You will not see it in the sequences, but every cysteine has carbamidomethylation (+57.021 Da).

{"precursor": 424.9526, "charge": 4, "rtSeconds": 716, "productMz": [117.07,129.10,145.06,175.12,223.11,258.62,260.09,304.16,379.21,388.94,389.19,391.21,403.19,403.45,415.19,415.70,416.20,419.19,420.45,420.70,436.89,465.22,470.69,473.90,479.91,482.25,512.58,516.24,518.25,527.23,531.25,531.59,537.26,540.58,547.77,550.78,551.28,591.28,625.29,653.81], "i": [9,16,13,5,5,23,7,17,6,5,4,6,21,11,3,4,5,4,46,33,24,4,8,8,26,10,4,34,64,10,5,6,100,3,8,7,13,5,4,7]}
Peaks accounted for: {"y1": 175.12, "y2": 304.16, "y3": 419.19, "y4": 516.24, "y4 2+": 258.62, "y6 2+": 379.21, "y9 3+": 391.21, "y10 3+": 436.89, "y11 3+": 479.91, "y12 3+": 518.25, "y12 4+": 388.94, "y13 3+": 537.26, "y13 4+": 403.19, "b2": 145.06, "b3": 260.09, "b8 2+": 470.69, "b9 2+": 527.23, "b10 2+": 591.28, "b12 3+": 465.22, "a2": 117.07, "precursor-H2O 4+": 420.45, "precursor-NH3 4+": 420.70, "REE internal": 415.19, "y12 4+ 13C": 389.19, "y13 4+ 13C": 403.45}
Assignment: SGDEHREELKPDER
Match probability: 99%
Runners-up: none
Monoisotopic mass: 1695.7812 Da | Error: +0.0 ppm | Intensity explained: 82% | Cleavages seen: 11 of 13 | Neutral mass: 1695.781 Da | Order not shown by the fragments: R6-E8

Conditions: Experimental condition: run type: standard. Note that fragmentation was by HCD. Sample: chemically synthesised peptides.